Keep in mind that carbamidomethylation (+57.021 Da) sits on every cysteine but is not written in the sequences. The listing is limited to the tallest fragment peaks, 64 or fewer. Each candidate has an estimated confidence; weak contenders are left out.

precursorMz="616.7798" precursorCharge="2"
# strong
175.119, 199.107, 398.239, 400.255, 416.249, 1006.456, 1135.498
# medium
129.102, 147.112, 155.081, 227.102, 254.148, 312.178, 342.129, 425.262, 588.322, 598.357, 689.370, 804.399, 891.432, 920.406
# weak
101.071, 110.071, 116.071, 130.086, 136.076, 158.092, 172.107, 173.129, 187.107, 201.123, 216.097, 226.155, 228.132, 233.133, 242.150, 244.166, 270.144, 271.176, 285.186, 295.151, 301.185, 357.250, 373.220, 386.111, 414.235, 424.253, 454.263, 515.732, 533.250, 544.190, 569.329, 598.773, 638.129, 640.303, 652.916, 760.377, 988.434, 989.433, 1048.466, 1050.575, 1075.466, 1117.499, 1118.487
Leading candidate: PEDSDTYLHR
Match probability: 99%
Could also be: none
Modifications: none
Explained intensity: 52%
Neutral mass: 1231.545 Da
Order not fixed by the main ion series: none
Labelled peaks:
175.119 y1
312.178 y2
425.262 y3
588.322 y4
689.370 y5
804.399 y6
891.432 y7
1006.456 y8
1135.498 y9
227.102 b2
342.129 b3
544.190 b5
158.092 y1-NH3
295.151 y2-NH3
989.433 y8-NH3
1117.499 y9-H2O
199.107 a2
110.071 immonium H
136.076 immonium Y

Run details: The sample derives from Homo sapiens. Conditions of this sample: run type: fraction series; strain: MHCC97H; material: cells; health: hepatocellular carcinoma; method: Q Exactive, data-dependent LC-MS/MS. Ion dissociation was performed by HCD.